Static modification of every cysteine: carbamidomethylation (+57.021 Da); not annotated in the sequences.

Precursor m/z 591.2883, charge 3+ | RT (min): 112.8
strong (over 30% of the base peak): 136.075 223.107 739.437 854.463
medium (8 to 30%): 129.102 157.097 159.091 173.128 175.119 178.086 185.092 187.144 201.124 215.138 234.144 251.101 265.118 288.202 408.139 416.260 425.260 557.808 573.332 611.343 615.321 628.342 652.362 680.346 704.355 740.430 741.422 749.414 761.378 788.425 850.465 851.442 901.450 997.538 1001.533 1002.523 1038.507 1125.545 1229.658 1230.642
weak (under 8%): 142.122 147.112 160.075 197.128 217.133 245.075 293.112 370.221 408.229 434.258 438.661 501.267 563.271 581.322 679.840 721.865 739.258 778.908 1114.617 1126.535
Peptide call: SYYEDLFDKWHIR
Estimated confidence: 0.99
Mods: none | Precursor mass error: +3.7 ppm | Measured neutral mass: 1770.843 Da | Order not fixed by the main ion series: S1-Y2
Matched peaks:
136.075: Y immonium
159.091: W immonium
175.119: y1
223.107: a2
245.075: int. ED
251.101: b2
265.118: int. YE-CO
288.202: y2
293.112: int. YE
370.221: y5++
408.139: int. YED
408.229: y3-NH3
425.260: y3
501.267: y7++
557.808: y8++
611.343: y4
615.321: y9++
679.840: y10++
680.346: y10++ M+1
739.437: y5
761.378: y11++
854.463: y6
1001.533: y7
1114.617: y8
1229.658: y9

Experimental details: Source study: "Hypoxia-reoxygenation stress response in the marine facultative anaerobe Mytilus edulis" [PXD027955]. The sample derives from Mytilus edulis. Recorded for this sample: material: digestive gland mitochondria; extract: phosphoprotein enrichment; treatment: hypoxia-reoxygenation (10 min anoxia, 15 min reoxygenation). Protease for the digest: trypsin. Tandem mass spectra were obtained on Q Exactive.